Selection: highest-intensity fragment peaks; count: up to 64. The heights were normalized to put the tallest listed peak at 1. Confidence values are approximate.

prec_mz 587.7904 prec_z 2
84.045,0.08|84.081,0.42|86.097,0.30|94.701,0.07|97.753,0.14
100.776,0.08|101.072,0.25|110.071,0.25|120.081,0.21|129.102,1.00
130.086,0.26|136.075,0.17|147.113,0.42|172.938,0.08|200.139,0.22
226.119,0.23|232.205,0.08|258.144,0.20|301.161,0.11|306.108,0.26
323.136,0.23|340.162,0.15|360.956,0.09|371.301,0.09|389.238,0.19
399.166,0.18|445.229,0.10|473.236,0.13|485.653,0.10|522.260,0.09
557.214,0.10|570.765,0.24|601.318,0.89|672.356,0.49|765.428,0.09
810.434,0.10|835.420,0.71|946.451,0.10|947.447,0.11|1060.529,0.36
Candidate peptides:
1. NPQYAPDLEK: 99%
PTMs: none
Formula: C52H79N13O18
Theoretical neutral mass: 1173.5666 Da
Error: -0.3 ppm
Explained intensity: 74%
Annotation:
* 147.113 = y1
* 389.238 = y3
* 601.318 = y5
* 301.161 = y5^2
* 672.356 = y6
* 835.420 = y7
* 1060.529 = y9
* 340.162 = b3
* 129.102 = y1-H2O
* 130.086 = y1-NH3
* 258.144 = y2-H2O
* 946.451 = y8-NH3
* 473.236 = y8-H2O^2
* 522.260 = y9-NH3^2
* 323.136 = b3-NH3
* 226.119 = int PQ
* 84.045 = imm E-H2O
* 84.081 = imm K-NH3
* 86.097 = imm L/I
* 101.072 = imm Q
* 136.075 = imm Y
* 947.447 = y8-NH3 M+1

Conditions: The biological material was derived from Flavobacterium johnsoniae. Sample details: strain: CJ1827 (streptomycin-resistant derivative of ATCC 17061); material: cell lysate; medium: Casitone Yeast Extract (CYE); extract: anti-GFP co-immunoprecipitation after DSSO cross-linking. For digestion, trypsin was used. Acquisition was done on Q Exactive Plus. Multiply charged fragments may be listed at their singly charged m/z, since the data were charge-deconvoluted.